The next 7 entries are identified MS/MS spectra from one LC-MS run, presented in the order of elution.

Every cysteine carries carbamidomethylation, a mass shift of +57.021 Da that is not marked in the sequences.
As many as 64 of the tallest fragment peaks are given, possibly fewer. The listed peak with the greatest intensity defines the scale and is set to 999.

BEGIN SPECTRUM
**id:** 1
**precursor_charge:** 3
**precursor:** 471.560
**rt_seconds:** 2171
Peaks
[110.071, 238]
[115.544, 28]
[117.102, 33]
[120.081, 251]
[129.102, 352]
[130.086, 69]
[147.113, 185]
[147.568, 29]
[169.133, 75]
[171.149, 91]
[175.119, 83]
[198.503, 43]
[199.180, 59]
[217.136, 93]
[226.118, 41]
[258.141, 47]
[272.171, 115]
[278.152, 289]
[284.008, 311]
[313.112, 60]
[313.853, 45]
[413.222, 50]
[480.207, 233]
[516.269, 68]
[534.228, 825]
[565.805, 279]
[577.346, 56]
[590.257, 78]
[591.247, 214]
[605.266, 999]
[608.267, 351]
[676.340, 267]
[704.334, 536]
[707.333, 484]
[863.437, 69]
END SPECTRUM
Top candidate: (+42.01)-KFADTTVQSDMK (90%)
Explained intensity: 33%
Stretches of unproven order: K1-T6, S9-D10
Fragment annotation:
immonium F	120.081
y1-H2O	129.102
y1-NH3	130.086
y1	147.113
y2	278.152
y4	480.207
y5-H2O	590.257
y5	608.267
y6	707.333

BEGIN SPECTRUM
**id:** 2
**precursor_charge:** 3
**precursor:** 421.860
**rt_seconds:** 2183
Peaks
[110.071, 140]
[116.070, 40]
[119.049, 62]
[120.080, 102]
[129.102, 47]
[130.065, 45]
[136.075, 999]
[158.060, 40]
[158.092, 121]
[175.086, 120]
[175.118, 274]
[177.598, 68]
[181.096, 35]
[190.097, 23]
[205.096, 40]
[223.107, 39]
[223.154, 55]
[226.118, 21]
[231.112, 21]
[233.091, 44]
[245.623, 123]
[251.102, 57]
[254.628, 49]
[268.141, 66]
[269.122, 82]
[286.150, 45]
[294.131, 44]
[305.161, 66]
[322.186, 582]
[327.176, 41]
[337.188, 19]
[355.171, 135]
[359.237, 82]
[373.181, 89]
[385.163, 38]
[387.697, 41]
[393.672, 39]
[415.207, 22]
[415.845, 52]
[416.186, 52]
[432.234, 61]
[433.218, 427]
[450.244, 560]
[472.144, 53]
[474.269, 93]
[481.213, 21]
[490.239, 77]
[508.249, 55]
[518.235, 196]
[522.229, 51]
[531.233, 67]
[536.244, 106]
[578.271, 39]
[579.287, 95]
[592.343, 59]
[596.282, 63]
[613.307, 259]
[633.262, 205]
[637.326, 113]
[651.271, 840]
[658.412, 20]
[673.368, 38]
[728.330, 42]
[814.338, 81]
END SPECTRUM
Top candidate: ERSYDYQFR (90%)
Explained intensity: 74%
Stretches of unproven order: E1-R2
Fragment annotation:
immonium F	120.080
immonium Y	136.075
y1-NH3	158.092
y1	175.118
int(SY-CO)	223.107
int(SY-H2O)	233.091
int(SY)	251.102
b2-H2O	268.141
b2-NH3	269.122
b2	286.150
y2-NH3	305.161
y2	322.186
b3-H2O	355.171
b3	373.181
precursor-NH3³⁺	416.186
y3-H2O	432.234
y3-NH3	433.218
y3	450.244
a4	508.249
b4-H2O	518.235
int(RSYD)	522.229
b4	536.244
y4-NH3	596.282
y4	613.307
b5-H2O	633.262
b5	651.271
y5	728.330
b6	814.338

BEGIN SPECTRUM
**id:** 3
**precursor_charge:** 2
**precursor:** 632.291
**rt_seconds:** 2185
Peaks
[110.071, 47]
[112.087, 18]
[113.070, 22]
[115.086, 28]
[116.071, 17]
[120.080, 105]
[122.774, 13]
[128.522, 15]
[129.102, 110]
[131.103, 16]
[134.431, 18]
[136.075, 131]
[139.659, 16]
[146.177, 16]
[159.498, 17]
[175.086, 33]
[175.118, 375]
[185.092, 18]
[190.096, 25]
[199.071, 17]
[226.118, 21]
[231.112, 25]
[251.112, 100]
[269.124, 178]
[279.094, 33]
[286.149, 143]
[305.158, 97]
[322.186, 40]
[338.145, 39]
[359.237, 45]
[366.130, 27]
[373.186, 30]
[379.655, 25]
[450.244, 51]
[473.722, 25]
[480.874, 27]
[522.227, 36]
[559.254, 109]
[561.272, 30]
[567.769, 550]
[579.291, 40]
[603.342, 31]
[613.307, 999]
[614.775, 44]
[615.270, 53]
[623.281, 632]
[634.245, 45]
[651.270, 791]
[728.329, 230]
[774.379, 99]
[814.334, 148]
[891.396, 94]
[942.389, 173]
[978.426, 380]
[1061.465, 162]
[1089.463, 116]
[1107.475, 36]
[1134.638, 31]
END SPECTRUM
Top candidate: ERSYDYQFR (99%)
Explained intensity: 83%
Stretches of unproven order: none
Fragment annotation:
immonium R-NH3	112.087
immonium F	120.080
immonium Y	136.075
y1	175.118
b2-NH3	269.124
b2	286.149
y2-NH3	305.158
y2	322.186
int(SYD)	366.130
b3	373.186
y3	450.244
int(RSYD)	522.227
y8-NH3²⁺	559.254
y8²⁺	567.769
y4	613.307
precursor-H2O²⁺	623.281
b5-NH3	634.245
b5	651.270
y5	728.329
b6	814.334
y6	891.396
b7	942.389
y7	978.426
a8	1061.465
b8	1089.463

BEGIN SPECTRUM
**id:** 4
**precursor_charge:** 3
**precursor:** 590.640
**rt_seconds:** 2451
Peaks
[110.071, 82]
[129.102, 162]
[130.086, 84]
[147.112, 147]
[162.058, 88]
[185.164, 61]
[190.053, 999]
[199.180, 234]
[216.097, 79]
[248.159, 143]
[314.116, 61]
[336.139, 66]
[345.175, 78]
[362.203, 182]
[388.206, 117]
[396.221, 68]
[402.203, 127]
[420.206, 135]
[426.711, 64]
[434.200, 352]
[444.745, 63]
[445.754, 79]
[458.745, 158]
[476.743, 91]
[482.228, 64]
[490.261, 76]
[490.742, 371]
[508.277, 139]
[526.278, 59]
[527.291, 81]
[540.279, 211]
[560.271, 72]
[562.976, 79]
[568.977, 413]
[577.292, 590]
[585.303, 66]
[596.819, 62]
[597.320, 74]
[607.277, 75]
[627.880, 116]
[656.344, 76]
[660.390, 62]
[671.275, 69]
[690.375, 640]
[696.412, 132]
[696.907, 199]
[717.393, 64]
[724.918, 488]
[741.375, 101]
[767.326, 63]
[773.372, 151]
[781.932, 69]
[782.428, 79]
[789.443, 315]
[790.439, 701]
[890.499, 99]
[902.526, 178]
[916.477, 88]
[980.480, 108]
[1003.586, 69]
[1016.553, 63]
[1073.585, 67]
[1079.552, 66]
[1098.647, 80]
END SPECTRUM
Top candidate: (+43.01)-M(+15.99)MGHRPVLVLSQNTK (98%)
Explained intensity: 46%
Stretches of unproven order: P6-V7
Fragment annotation:
immonium H	110.071
y1-H2O	129.102
y1-NH3	130.086
y1	147.112
int(SQ)	216.097
y2	248.159
y3-NH3	345.175
y3	362.203
int(MGHR)	482.228
y4	490.261
y14³⁺	527.291
y5-NH3	560.271
y5	577.292
b10²⁺	597.320
y11²⁺	627.880
y6	690.375
y12²⁺	696.412
y13²⁺	724.918
y14-NH3²⁺	781.932
y14-NH3²⁺ M+1	782.428
y7	789.443
y14²⁺	790.439
y8	902.526
y10	1098.647

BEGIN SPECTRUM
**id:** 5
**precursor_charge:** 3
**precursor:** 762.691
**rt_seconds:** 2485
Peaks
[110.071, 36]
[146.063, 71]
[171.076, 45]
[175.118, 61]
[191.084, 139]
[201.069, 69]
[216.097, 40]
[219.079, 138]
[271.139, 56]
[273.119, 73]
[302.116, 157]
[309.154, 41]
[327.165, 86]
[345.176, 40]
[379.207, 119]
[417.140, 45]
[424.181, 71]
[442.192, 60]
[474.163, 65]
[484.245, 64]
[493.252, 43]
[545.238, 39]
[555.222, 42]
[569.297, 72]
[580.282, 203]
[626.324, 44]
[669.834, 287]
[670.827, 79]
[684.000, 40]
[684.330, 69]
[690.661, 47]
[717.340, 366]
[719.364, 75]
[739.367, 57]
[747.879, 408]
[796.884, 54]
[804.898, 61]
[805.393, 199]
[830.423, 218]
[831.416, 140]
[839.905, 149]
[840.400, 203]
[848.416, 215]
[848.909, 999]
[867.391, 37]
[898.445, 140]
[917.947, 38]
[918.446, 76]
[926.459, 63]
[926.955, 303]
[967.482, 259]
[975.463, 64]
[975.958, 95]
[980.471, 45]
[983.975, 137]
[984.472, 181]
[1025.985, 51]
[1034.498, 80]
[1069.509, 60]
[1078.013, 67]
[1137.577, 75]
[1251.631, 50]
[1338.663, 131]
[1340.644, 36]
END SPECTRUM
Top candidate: MSTNGVSN(+0.98)GVSNGLHLHSNGFR (98%)
Explained intensity: 82%
Stretches of unproven order: G13-L14, G20-F21
Fragment annotation:
immonium H	110.071
y1	175.118
a2	191.084
b2-H2O	201.069
int(TN)	216.097
b2	219.079
int(NGV)	271.139
int(TNG)	273.119
b3-H2O	302.116
y3	379.207
b4-NH3	417.140
b5-NH3	474.163
y8²⁺	484.245
y4	493.252
y10²⁺	569.297
y5	580.282
y11²⁺	626.324
y12²⁺	669.834
y6	717.340
y13²⁺	719.364
y14-NH3²⁺	739.367
y14²⁺	747.879
y15-NH3²⁺	796.884
y15²⁺	805.393
y7	830.423
y16-H2O²⁺	839.905
y16-NH3²⁺	840.400
y16²⁺	848.909
y17²⁺	898.445
y18-H2O²⁺	917.947
y18-NH3²⁺	918.446
y18²⁺	926.955
y8	967.482
y19-NH3²⁺	975.463
y19-NH3²⁺ M+1	975.958
y19²⁺	983.975
y19²⁺ M+1	984.472
y20-NH3²⁺	1025.985
y20²⁺	1034.498
y21-NH3²⁺	1069.509
y21²⁺	1078.013
y10	1137.577
y11	1251.631
y12	1338.663

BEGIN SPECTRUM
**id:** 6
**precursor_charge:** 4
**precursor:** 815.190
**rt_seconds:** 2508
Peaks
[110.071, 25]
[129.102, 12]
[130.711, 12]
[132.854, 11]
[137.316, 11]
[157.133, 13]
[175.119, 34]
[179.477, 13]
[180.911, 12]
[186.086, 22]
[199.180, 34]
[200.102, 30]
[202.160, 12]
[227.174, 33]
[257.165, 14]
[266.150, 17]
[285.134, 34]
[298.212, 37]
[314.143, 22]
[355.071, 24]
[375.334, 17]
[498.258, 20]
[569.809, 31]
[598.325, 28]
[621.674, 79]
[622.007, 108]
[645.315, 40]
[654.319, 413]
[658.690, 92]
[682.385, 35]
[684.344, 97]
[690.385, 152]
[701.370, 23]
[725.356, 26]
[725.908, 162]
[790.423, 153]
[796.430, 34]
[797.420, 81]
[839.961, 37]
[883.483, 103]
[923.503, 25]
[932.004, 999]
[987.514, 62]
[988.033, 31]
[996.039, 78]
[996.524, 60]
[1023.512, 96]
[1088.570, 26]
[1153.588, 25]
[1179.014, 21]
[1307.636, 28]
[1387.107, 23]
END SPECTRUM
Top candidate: ILAAQGQLSAQGGAQPSVEAPAAPRPTATQLTR selected as M+1 (90%)
Explained intensity: 61%
Stretches of unproven order: A4-Q7, L8-Q11, G12-A14, P21-T32
Fragment annotation:
y1	175.119
int(QG)	186.086
a2	199.180
int(AQ)	200.102
b2	227.174
b3	298.212
int(QGQ)	314.143
y18³⁺	621.674
y18³⁺ M+1	622.007
b7	682.385
y13²⁺	690.385
y14²⁺	725.908
y15²⁺	790.423
y16²⁺	839.961
y17²⁺	883.483
y18-NH3²⁺	923.503
y18²⁺	932.004
y19-NH3²⁺	987.514
y19²⁺	996.039
y22²⁺	1088.570

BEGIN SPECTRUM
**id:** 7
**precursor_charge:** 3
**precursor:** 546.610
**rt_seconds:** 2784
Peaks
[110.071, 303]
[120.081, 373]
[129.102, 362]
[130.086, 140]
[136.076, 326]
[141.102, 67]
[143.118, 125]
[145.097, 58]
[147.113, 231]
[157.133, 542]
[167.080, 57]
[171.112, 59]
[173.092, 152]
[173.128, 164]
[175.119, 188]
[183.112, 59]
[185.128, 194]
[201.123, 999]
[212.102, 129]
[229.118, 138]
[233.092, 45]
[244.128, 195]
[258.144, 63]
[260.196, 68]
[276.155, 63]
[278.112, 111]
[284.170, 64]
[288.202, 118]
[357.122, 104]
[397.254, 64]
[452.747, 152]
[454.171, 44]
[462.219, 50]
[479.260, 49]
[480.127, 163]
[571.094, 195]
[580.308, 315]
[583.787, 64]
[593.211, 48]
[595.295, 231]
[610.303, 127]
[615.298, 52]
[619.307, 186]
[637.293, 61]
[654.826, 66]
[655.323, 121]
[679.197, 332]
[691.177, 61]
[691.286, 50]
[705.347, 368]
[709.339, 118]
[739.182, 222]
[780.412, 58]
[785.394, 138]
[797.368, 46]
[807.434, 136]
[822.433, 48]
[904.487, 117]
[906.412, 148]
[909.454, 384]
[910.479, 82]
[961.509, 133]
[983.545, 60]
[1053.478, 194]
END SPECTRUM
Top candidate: DITAALFSKNDGEEK (90%)
Explained intensity: 38%
Stretches of unproven order: D1-I2, S8-K9, N10-D11, G12-E13
Fragment annotation:
immonium F	120.081
y1-H2O	129.102
y1-NH3	130.086
y1	147.113
a2	201.123
b2	229.118
int(TAA)	244.128
y2-H2O	258.144
y2	276.155
y4	462.219
y10²⁺	583.787
y11-H2O²⁺	610.303
y11²⁺	619.307
y12²⁺	654.826
y6	691.286
y13²⁺	705.347
y8	906.412
y9	1053.478

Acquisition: The sample under study is from Homo sapiens. Enzyme: trypsin. Fragmentation type: HCD.